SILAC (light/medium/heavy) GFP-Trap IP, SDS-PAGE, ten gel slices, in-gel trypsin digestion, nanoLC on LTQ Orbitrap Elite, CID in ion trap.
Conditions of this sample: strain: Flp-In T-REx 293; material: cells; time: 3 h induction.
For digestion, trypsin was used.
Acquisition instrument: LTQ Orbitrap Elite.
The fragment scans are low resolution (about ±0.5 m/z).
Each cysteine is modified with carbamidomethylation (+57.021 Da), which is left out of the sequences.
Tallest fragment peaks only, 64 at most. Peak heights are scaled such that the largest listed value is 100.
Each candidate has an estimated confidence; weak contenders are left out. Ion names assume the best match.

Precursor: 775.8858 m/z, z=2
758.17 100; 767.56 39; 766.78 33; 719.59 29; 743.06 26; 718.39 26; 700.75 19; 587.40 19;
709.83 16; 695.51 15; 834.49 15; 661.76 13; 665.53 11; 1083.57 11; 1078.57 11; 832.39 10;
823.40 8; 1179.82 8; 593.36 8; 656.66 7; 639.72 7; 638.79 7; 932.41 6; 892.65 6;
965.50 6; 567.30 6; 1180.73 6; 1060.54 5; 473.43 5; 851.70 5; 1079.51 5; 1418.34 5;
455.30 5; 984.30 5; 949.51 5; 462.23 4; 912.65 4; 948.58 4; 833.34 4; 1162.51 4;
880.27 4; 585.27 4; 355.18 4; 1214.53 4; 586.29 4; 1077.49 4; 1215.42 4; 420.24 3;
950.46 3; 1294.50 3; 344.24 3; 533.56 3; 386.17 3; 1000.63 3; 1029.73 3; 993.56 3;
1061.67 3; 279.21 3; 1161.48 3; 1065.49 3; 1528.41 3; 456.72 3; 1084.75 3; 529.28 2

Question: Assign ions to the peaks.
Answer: a4 = 344.24, b4-NH3 = 355.18, b5-H2O = 455.30, b5 = 473.43, b6-NH3 = 585.27, y5 = 587.40, b12 2+ = 665.53, b13 2+ = 700.75, y6 = 719.59, p-H2O 2+ = 766.78, b8 = 832.39, b8 iso1 = 833.34, y7 = 834.49, y8 = 949.51, y8 iso1 = 950.46, y9-H2O = 1060.54, y9-H2O iso1 = 1061.67, y9 = 1078.57, y9 iso1 = 1079.51, b10-H2O = 1083.57, b10-H2O iso1 = 1084.75

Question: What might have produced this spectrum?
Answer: SGNLTEDDK(+4)HNNAK(+4)
Match confidence: firm, 99%

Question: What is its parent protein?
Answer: Plastin-3 (PLS3, P13797), residues 574 to 587.

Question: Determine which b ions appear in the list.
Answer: b5, b8, b12 and b13.

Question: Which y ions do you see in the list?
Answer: y5, y6, y7, y8 and y9.

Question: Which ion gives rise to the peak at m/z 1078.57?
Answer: The annotation at m/z 1078.57 is y9, which stands for the last 9 residues (EDDKHNNAK), charge 1+.